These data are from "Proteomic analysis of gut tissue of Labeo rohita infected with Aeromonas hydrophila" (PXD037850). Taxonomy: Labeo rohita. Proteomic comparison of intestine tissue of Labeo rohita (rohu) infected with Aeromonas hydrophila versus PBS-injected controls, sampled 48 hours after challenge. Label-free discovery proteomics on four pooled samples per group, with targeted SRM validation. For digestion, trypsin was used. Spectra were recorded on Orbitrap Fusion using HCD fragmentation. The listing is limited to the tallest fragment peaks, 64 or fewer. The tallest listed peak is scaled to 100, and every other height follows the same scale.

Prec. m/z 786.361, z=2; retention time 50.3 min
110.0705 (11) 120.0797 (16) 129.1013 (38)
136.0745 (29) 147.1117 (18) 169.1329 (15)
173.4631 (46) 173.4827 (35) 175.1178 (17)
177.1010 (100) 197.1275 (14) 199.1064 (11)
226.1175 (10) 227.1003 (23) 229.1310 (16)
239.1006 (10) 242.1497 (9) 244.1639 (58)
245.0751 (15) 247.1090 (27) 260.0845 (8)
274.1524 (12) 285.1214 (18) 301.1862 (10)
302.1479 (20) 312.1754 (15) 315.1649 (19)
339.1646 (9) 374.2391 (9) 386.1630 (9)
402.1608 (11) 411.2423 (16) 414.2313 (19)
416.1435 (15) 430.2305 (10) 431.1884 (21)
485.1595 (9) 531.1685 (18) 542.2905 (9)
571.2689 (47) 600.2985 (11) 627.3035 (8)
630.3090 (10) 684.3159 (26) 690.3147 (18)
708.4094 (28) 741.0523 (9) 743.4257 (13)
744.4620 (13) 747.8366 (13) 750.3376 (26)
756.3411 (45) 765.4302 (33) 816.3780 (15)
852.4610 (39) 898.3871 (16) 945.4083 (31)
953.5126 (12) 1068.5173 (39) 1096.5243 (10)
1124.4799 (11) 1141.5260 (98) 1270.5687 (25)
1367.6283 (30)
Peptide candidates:
#1 (cam)-FPEPVEGEAEGEPK (confidence 0.80)
What each peak is: 177.1010 = a1; 1141.5260 = y11; 244.1639 = y2; 571.2689 = y11 2+; 756.3411 = b6; 129.1013 = y1-H2O; 945.4083 = y9; 1367.6283 = y13; 684.3159 = y13 2+; 1270.5687 = y12; 431.1884 = b3; 302.1479 = b2; 147.1117 = y1; 120.0797 = imm(F); 816.3780 = y8; 274.1524 = a2; 1124.4799 = b10-H2O; 430.2305 = y4; 630.3090 = y6; 627.3035 = b5